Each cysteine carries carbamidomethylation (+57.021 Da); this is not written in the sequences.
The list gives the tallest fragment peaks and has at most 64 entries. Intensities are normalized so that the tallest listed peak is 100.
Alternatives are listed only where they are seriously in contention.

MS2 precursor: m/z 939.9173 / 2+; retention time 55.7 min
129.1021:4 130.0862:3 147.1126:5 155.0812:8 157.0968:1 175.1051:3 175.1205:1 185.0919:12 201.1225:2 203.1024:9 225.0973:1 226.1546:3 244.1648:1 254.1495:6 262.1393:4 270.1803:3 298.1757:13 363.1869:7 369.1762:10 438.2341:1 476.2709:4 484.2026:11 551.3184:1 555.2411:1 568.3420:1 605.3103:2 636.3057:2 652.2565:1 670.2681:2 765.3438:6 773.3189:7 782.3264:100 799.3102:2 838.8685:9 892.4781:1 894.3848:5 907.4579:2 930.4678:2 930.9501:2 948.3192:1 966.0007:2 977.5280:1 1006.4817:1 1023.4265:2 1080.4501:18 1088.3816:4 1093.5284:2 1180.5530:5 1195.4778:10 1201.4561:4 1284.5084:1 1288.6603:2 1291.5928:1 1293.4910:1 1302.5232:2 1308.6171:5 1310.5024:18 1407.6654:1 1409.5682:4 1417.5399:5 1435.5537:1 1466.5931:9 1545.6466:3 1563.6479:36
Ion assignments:
- y1-H2O, 129.1021
- y1-NH3, 130.0862
- y1, 147.1126
- int(PG), 155.0812
- int(GV), 157.0968
- a2, 175.1051
- b2-H2O, 185.0919
- b2, 203.1024
- int(PGV), 254.1495
- y2, 262.1393
- b3-H2O, 298.1757
- y3, 363.1869
- int(PGVD), 369.1762
- y4, 476.2709
- int(PGVDD), 484.2026
- b6-H2O, 551.3184
- y5, 605.3103
- y6, 765.3438
- y14-H2O²⁺, 773.3189
- y14²⁺, 782.3264
- y15²⁺, 838.8685
- y7, 894.3848
- y8, 1023.4265
- y9, 1080.4501
- y10, 1195.4778
- y11, 1310.5024
- y12, 1409.5682
- y13, 1466.5931
- y14-H2O, 1545.6466
- y14, 1563.6479
Candidate: TTIPGVDDGEECELTDK
Conf.: confident, 99%
Modified residues: only the fixed ones
Chemical formula: C76H123N19O34S
Explained intensity: 83%
Bond coverage: 15 of 16
Measured neutral mass: 1877.820 Da
Order not shown by the fragments: none

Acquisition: This one is from Nasonia vitripennis. Protease: trypsin. The mass spectrometer was Q Exactive HF.